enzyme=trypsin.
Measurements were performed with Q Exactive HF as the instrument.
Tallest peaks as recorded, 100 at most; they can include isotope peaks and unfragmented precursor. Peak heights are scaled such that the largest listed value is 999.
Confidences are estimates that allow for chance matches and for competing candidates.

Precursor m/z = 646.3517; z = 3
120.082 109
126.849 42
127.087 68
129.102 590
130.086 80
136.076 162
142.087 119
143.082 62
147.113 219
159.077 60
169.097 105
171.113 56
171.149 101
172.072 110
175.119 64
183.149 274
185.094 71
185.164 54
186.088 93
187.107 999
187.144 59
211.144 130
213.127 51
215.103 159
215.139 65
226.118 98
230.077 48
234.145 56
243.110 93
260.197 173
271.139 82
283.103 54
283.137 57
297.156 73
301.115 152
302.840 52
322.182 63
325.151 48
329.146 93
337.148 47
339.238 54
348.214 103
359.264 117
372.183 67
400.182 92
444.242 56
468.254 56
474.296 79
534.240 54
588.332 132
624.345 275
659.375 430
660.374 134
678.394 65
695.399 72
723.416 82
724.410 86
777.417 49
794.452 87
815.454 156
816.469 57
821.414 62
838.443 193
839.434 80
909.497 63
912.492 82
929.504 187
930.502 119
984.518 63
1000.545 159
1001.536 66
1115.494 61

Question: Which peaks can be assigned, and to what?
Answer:
147.113	y1 +K
260.197	y2 +L
359.264	y3 +V
474.296	y4 +D
588.332	y5 +N
659.375	y6 +A
815.454	y8 +GV
929.504	y9 +N
1000.545	y10 +A
215.103	b2 +DV
724.410	b7
838.443	b8 +N
839.434	b17²⁺
129.102	y1-H2O
130.086	y1-NH3
912.492	y9-NH3
821.414	b8-NH3
187.107	a2
171.113	internal VA
172.072	internal GN
183.149	internal PI-CO
186.088	internal AN
211.144	internal PI
230.077	internal ND
243.110	internal ANG
271.139	internal NGV
301.115	internal AND
329.146	internal NDV
339.238	internal PIK
400.182	internal VAND
624.345	internal PIKGNN
660.374	y6 M+1
930.502	y9 M+1

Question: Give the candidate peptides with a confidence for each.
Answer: DVPIKGNNVANGVANDVLK
Match confidence: 0.99
Runners-up: none close

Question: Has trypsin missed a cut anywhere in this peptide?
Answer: Number missed: 1, directly after K5.

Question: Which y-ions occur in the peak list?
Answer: y1, y2, y3, y4, y5, y6, y8, y9 and y10.

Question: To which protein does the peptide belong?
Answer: Uncharacterized protein (AFUA_4G09310, Q4WPH8, Aspergillus fumigatus), residues 178 to 196.

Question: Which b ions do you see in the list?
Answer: b2, b7, b8 and b17.